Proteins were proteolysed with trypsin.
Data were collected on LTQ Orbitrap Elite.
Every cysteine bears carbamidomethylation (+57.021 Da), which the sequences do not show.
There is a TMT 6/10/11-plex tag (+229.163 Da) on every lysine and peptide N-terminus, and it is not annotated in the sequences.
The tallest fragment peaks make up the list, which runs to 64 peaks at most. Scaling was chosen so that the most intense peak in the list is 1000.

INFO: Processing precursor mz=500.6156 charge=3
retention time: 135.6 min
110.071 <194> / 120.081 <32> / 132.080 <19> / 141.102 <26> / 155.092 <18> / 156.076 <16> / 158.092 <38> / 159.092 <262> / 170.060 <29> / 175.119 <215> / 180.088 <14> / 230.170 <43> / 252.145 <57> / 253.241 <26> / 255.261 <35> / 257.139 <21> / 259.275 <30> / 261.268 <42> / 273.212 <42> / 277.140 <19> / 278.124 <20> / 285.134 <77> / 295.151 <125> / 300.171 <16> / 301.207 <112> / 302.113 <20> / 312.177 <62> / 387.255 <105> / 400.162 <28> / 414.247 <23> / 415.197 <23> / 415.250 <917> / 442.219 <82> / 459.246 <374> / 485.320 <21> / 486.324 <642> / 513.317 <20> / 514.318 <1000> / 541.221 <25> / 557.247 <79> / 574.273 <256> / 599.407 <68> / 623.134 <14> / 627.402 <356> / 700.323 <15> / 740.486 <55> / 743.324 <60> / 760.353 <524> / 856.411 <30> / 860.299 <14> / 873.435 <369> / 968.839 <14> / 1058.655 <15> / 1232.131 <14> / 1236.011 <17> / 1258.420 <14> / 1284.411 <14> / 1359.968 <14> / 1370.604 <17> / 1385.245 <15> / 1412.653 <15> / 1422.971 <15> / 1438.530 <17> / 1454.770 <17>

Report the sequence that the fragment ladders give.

A neutral mass of 1498.825 Da follows from the precursor at m/z 500.6156 with charge 3+.

y ladder from the C-terminus, baseline water + proton = 19.018:
y1 175.119: +156.101 = R
y2 312.177: +137.058 = H
y3 459.246: +147.069 = F
y4 574.273: +115.027 = D
y5 760.353: +186.080 = W
y6 873.435: +113.082 = L/I
The last y ion falls 626.40 short of MH+, which corresponds to a gap, left open

The b ions, taken from the N-terminus, build up from a proton (1.007):
b1 301.207: +300.200 = A with the terminal +229.16
b2 415.250: +114.043 = N
b3 514.318: +99.068 = V
b4 627.402: +113.084 = L/I
b5 740.486: +113.084 = L/I

Peptide match ANVIIWDFHR; calc. mass 1498.825 Da. Caveat: nothing in these steps tells L from I.

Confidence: confident, 99%
Peak annotations:
b3: 514.318
b2: 415.250
a3: 486.324
y5: 760.353
y3: 459.246
y6: 873.435
b4: 627.402
Imm-W: 159.092
y4: 574.273
y1: 175.119
Imm-H: 110.071
y2-NH3: 295.151
b1: 301.207
a2: 387.255
y3-NH3: 442.219
y4-NH3: 557.247
internal FH: 285.134
a4: 599.407
y2: 312.177
y5-NH3: 743.324
b5: 740.486
cleaved tag: 230.170
a1: 273.212
y1-NH3: 158.092
Imm-F: 120.081
y6-NH3: 856.411
internal DFH: 400.162
internal IWD: 415.197
internal FH-CO: 257.139
internal WD: 302.113
internal IW: 300.171